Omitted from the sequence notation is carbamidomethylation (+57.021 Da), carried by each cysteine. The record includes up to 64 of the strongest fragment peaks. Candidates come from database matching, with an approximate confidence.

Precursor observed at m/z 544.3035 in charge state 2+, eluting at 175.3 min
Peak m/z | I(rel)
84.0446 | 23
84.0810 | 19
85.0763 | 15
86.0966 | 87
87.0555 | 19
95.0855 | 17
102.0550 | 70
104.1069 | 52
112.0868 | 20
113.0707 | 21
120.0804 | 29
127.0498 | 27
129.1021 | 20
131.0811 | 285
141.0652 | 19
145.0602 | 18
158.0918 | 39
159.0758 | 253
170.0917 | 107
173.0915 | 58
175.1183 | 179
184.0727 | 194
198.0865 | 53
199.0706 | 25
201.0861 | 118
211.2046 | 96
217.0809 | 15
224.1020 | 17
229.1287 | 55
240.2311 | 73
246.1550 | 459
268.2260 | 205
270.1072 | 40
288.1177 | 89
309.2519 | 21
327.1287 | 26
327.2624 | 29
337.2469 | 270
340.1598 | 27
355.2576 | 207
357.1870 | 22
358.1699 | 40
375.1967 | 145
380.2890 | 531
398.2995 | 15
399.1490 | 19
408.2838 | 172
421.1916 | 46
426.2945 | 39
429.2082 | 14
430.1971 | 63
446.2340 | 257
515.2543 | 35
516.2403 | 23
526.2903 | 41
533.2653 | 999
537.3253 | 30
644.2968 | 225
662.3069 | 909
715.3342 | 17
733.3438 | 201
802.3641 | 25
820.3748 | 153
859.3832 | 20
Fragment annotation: y1 = 175.1183 | y2 = 246.1550 | y3 = 375.1967 | y4 = 446.2340 | y5 = 533.2653 | y6 = 662.3069 | y7 = 733.3438 | y8 = 820.3748 | b1 = 268.2260 | b2 = 355.2576 | b3 = 426.2945 | y1-NH3 = 158.0918 | y2-NH3 = 229.1287 | y3-H2O = 357.1870 | y3-NH3 = 358.1699 | y4-NH3 = 429.2082 | y5-H2O = 515.2543 | y5-NH3 = 516.2403 | y6-H2O = 644.2968 | y7-H2O = 715.3342 | y8-H2O = 802.3641 | b2-H2O = 337.2469 | b3-H2O = 408.2838 | b4-H2O = 537.3253 | a1 = 240.2311 | a2 = 327.2624 | a3 = 398.2995 | int SA-CO = 131.0811 | int SA-H2O = 141.0652 | int SA = 159.0758 | int AE-CO = 173.0915 | int ES-H2O = 199.0706 | int AE = 201.0861 | int ES = 217.0809 | int SAE-H2O = 270.1072 | int SAE = 288.1177 | immonium E-H2O = 84.0446 | immonium E = 102.0550 | immonium R-NH3 = 112.0868
Candidate: [+210.1984]-GSAESAEAR (0.90)
PTMs: myristoylation on the N-terminus | Formula: C47H82N12O17 | Theoretical neutral mass: 1086.5921 Da | Matched intensity: 79% | From protein: MICOS complex subunit Mic25 (Chchd6, Q91VN4) | Position in protein: 2-10 | Measured neutral mass: 1086.592 Da | Residues whose order the peaks leave open: none

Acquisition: Taxonomy: Mus musculus. Experimental condition: genotype: wild type. Peptides were generated by digestion with trypsin. Measured on Q Exactive Plus (HCD).